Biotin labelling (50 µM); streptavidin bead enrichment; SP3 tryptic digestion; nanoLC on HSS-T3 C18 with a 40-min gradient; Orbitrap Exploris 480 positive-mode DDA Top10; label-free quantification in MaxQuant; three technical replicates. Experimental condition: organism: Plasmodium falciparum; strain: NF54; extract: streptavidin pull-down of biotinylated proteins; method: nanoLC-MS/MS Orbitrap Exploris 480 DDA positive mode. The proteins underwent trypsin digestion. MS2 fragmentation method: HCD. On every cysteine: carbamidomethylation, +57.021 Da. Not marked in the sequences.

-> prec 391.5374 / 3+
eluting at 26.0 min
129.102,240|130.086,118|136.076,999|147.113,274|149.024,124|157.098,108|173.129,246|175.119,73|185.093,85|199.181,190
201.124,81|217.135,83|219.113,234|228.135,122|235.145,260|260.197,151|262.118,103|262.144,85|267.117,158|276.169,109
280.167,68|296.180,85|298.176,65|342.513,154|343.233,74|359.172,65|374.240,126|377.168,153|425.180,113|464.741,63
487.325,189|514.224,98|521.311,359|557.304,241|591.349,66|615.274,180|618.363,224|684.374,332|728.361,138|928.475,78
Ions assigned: 147.113 y1; 262.144 y2; 377.168 y3; 514.224 y4; 615.274 y5; 728.361 y6; 928.475 y8; 464.741 y8^2+; 342.513 y9^3+; 129.102 y1-H2O; 130.086 y1-NH3; 217.135 a2
Best match: FPSLITHN[Deamidated]DK, probability 99%
Modified residues: deamidation on N8
Theoretical neutral mass: 1171.5873 Da
Precursor error: +2.6 ppm
Bond coverage: 8 of 9
Precursor neutral mass: 1171.590 Da
Residues whose order the peaks leave open: S3-L4